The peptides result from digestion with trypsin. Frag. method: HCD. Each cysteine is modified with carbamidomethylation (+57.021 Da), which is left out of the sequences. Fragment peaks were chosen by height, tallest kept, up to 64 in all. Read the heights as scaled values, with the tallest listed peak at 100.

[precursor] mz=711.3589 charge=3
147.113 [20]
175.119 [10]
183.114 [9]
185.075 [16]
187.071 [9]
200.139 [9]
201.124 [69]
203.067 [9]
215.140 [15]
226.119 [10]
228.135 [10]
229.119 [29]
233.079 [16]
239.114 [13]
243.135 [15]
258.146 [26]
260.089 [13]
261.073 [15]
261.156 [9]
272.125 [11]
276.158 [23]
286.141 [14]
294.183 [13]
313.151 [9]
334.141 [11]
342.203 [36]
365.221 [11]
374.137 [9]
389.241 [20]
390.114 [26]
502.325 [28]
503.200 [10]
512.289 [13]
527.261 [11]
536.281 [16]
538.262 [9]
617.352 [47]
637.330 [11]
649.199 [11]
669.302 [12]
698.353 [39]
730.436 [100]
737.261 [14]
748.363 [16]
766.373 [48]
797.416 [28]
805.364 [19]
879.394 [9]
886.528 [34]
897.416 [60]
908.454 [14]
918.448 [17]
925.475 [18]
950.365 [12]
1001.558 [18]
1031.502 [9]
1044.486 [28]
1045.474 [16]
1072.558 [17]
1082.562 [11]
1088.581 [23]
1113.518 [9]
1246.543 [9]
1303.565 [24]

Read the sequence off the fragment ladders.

The precursor sits at m/z 711.3589 with charge 3+, so the neutral mass is 2131.055 Da.

y series, read from the C-terminus, starting from water plus a proton (19.018):
y1 147.113: +128.095 = K
y2 276.158: +129.045 = E
y3 389.241: +113.083 = L/I
y4 502.325: +113.084 = L/I
y5 617.352: +115.027 = D
y6 730.436: +113.084 = L/I
y(n) 886.528: +156.092 = a gap, perhaps R, or G + V
y(n) 1001.558: +115.030 = D
y(n) 1088.581: +87.023 = S
Delta (MH+ - last y): 1043.48 = a gap, left open

b ions in order from the N-terminus, measured from a proton (1.007):
b2 229.119: +228.112 = a gap, perhaps D + L/I, or E + V, or M + P
b3 286.141: +57.022 = G
b5 536.281: +250.140 = a gap, perhaps H + L/I
b6 637.330: +101.049 = T
b7 766.373: +129.043 = E
b8 897.416: +131.043 = M
b9 1044.486: +147.070 = F
b11 1246.543: +202.057 = a gap, perhaps D + S
b12 1303.565: +57.022 = G

From b 1303.565, y 730.436 and the neutral mass: 99.07 = V

Together the steps give <gap 228.112>G<gap 250.140>TEMFSDGVLDLLEK, with each open stretch written as its mass. Each L may be isoleucine.

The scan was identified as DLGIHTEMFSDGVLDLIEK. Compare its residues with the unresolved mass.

228.112 Da is DL, whose residues add up to 228.111.
250.140 Da is IH, whose residues add up to 250.143.
Total: 2131.051 Da calculated, 2131.055 Da from the precursor.

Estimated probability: 0.99
Ions assigned: {"y1": 147.113, "a2": 201.124, "SD internal": 203.067, "IE-CO internal": 215.140, "b2": 229.119, "HT internal": 239.114, "IE internal": 243.135, "a3": 258.146, "SDG internal": 260.089, "DGV internal": 272.125, "y2": 276.158, "b3": 286.141, "LDL internal": 342.203, "y3": 389.241, "y4": 502.325, "b5": 536.281, "y5": 617.352, "b6": 637.330, "y6": 730.436, "b7": 766.373, "y8": 886.528, "b8": 897.416, "y9": 1001.558, "b9": 1044.486, "y10": 1088.581, "b11": 1246.543, "b12": 1303.565}
Likely interfering peptide: QFDCDAVNLFQVGEFAFK, charge 3, m/z 712.33; its peaks: y2 294.183, y3 365.221, y4 512.289, y6 698.353, b6 737.261, y7 797.416, y8 925.475, b8 950.365